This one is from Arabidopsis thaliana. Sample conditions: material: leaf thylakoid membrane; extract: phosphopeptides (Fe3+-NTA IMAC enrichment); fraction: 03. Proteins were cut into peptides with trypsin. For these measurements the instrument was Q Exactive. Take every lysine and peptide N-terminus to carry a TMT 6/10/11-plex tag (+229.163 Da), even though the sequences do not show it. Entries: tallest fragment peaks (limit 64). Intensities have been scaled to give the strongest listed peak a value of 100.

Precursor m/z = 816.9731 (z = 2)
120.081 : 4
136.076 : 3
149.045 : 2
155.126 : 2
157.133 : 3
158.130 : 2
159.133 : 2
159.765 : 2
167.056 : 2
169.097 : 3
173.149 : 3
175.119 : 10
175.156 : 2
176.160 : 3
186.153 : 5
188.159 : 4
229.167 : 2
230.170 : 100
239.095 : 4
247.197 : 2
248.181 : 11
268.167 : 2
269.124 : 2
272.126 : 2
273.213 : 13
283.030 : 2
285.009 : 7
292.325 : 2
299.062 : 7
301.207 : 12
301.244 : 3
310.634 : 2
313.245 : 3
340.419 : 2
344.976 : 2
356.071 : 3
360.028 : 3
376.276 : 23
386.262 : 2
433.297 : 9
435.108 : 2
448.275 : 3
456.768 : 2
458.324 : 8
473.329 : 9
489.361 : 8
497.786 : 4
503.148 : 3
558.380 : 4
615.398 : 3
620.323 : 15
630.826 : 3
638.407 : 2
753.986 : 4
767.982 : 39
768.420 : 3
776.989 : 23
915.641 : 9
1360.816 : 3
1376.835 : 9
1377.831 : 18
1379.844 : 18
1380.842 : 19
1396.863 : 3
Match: AFGDKS(ph)LK
Confidence in the match: firm, 99%
Close rivals: none
Mods: phosphorylation on S6
Monoisotopic mass: 1631.9256 Da
Cleavages seen: 5 of 7
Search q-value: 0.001
Peak labels: 120.081 (immonium F); 230.170 (cleaved tag); 273.213 (a1); 301.207 (b1); 376.276 (y1); 448.275 (b2); 458.324 (y4-H3PO4++); 489.361 (y2); 558.380 (y3-H3PO4); 620.323 (b4); 767.982 (precursor-H3PO4++); 915.641 (y4-H3PO4)